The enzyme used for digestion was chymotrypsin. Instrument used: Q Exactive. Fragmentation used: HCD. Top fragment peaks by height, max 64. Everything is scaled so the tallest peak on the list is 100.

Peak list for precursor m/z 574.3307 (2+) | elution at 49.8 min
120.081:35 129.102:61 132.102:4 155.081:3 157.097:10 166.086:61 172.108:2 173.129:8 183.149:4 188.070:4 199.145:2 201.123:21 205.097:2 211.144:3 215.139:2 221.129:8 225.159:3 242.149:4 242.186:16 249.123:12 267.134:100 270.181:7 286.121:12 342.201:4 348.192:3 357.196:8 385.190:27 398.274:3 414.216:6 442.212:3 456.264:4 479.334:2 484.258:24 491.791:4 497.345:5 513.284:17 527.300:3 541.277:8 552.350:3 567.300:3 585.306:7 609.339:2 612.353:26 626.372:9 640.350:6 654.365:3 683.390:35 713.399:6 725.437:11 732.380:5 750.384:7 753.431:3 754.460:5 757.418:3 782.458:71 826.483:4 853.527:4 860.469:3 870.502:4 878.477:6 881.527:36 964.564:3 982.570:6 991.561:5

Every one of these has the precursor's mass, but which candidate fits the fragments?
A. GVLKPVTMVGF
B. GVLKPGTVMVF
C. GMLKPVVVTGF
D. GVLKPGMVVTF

Pick D, GVLKPGMVVTF.

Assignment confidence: near certain
Peak annotations: {"120.081": "F immonium", "129.102": "a2", "155.081": "PG internal", "157.097": "b2", "166.086": "y1", "173.129": "VT-CO internal", "199.145": "VV internal", "201.123": "VT internal", "242.186": "a3", "249.123": "y2-H2O", "267.134": "y2", "270.181": "b3", "286.121": "PGM internal", "342.201": "b7^2+", "348.192": "y3-H2O", "385.190": "PGMV internal", "398.274": "b4", "414.216": "KPGM internal", "484.258": "PGMVV internal", "491.791": "b10^2+", "552.350": "b6", "585.306": "PGMVVT internal", "683.390": "b7", "732.380": "y7-H2O", "750.384": "y7", "754.460": "a8", "782.458": "b8", "853.527": "a9", "860.469": "y8-H2O", "878.477": "y8", "881.527": "b9", "964.564": "b10-H2O", "982.570": "b10", "991.561": "y9"}